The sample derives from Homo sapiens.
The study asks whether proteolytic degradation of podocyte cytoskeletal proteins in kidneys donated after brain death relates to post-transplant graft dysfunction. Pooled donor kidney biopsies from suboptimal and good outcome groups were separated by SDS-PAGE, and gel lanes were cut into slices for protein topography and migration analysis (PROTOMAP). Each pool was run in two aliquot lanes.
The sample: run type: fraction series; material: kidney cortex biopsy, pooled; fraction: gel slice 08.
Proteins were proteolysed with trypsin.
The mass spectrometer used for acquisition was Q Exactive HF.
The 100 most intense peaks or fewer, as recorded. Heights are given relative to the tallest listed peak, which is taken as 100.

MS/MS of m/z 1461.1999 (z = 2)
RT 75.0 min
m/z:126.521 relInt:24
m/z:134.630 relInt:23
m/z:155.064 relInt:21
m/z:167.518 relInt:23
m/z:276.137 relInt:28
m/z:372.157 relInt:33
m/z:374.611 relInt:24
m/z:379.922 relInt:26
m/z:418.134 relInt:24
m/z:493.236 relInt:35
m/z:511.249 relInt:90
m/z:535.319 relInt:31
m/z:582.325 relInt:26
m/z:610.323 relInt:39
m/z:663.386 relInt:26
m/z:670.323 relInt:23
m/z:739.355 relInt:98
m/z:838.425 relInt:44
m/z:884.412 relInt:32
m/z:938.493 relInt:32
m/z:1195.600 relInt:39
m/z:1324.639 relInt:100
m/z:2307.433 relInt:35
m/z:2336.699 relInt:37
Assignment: (-17.03)-QYPPSTQVEVQNDGAESAVFQQLFQK
Reliability: 60%
Measured neutral mass: 2920.385 Da
Fragment assignments: y4 (535.319), y5 (663.386), y7 (938.493), b3 (372.157), b8 (884.412)